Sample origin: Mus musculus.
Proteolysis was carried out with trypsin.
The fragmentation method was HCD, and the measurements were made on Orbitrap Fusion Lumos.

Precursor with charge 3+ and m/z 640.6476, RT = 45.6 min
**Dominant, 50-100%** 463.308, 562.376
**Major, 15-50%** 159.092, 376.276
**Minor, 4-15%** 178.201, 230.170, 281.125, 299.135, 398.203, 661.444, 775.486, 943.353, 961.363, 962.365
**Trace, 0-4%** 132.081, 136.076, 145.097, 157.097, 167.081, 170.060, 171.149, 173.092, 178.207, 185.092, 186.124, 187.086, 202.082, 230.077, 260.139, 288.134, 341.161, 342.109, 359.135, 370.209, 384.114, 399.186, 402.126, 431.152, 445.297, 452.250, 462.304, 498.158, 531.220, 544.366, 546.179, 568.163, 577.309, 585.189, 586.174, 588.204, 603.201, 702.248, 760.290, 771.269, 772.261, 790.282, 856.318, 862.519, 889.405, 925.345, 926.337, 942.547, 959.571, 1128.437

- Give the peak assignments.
  376.276 is y1, 463.308 is y2, 562.376 is y3, 661.444 is y4, 775.486 is y5, 862.519 is y6, 959.571 is y7, 173.092 is b2, 531.220 is b5, 760.290 is b8, 961.363 is b10, 445.297 is y2-H2O, 544.366 is y3-H2O, 942.547 is y7-NH3, 341.161 is b3-H2O, 856.318 is b9-H2O, 943.353 is b10-H2O, 145.097 is a2, 157.097 is internal-SP-CO, 167.081 is internal-SP-H2O, 185.092 is internal-SP, 202.082 is internal-NS, 230.077 is internal-DN, 260.139 is internal-TW-CO, 281.125 is internal-NSP-H2O, 288.134 is internal-TW, 299.135 is internal-NSP, 359.135 is internal-WGD, 398.203 is internal-PSNV, 159.092 is immonium W, 230.170 is intact tag, 962.365 is b10 iso1

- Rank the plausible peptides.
  - ATWGDGGDNSPSNVVSK[+229.1629]: 99%

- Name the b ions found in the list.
  b2, b5, b8 and b10.

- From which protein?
  Synaptosomal-associated protein 23 (Snap23, O09044), residues 101 to 117.

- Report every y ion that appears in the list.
  y1, y2, y3, y4, y5, y6 and y7.

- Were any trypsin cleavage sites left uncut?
  Zero.